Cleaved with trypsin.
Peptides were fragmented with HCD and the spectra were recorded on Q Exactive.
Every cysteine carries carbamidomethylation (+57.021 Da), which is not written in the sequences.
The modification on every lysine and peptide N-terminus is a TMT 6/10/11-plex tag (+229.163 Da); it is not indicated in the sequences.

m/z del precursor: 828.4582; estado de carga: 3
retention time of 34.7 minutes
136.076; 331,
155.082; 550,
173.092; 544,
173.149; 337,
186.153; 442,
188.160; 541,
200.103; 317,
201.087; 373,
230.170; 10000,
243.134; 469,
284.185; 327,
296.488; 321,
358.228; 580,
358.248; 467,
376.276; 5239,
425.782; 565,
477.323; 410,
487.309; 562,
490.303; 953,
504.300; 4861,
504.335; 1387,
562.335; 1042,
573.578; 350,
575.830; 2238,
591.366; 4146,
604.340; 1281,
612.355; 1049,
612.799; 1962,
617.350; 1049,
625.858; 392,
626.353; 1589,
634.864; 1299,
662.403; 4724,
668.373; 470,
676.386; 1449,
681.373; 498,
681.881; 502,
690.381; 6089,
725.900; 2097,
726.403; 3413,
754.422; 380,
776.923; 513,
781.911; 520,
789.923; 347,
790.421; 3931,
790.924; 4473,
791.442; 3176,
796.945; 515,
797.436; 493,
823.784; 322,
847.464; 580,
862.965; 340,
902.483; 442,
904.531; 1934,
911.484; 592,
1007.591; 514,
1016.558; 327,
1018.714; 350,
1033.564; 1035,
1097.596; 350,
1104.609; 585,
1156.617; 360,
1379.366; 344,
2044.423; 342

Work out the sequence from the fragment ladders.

Precursor neutral mass is 2482.353 Da (m/z 828.4582, charge state 3+).

y series, C-terminal residue first, counted from water plus a proton (19.018):
y1 376.276: +357.258 = K(+229.16)
y2 504.335: +128.059 = Q
y3 591.366: +87.031 = S
y4 662.403: +71.037 = A
y5 791.442: +129.039 = E
y6 904.531: +113.089 = L/I
y7 1033.564: +129.033 = E
y8 1104.609: +71.045 = A
End of the y ladder to MH+: 1378.75 = a gap, not read here

The b ions, taken from the N-terminus, build up from a proton (1.007):
b1 358.228: +357.221 = Q with the terminal +229.16
b 1007.591: +649.363 = a gap, not read here

Across the two ladders, b 1007.591 to the complement of y 1104.609: 372.17 = perhaps W + W

So far the sequence reads Q<gap 649.363><gap 372.17>AELEASQK, with masses in place of the unread parts. L = Leu or Ile.

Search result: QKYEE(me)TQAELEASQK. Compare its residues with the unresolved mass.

649.363: K(tmt)YE, 649.364 by calculation
372.17: E(me)TQ, 372.164 by calculation
Whole peptide: calculated 2482.352 Da, measured 2482.353.

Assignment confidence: 0.90
Annotated peaks:
136.076  imm(Y)
173.092  AE-CO internal
200.103  QA internal
201.087  AE internal
230.170  whole tag
243.134  EL internal
358.228  b(1)
358.248  b(2)²⁺
376.276  y(1)
487.309  y(2)-NH3
504.300  b(4)²⁺
504.335  y(2)
575.830  b(5)²⁺
591.366  y(3)
617.350  b(6)-H2O²⁺
626.353  b(6)²⁺
662.403  y(4)
681.373  b(7)-H2O²⁺
681.881  b(7)-H2O²⁺+i
690.381  b(7)²⁺
725.900  b(8)²⁺
726.403  b(8)²⁺+i
781.911  b(9)-NH3²⁺
790.421  b(9)²⁺
790.924  b(9)²⁺+i
791.442  y(5)
902.483  b(11)-H2O²⁺
904.531  y(6)
911.484  b(11)²⁺
1007.591  b(4)
1033.564  y(7)
1104.609  y(8)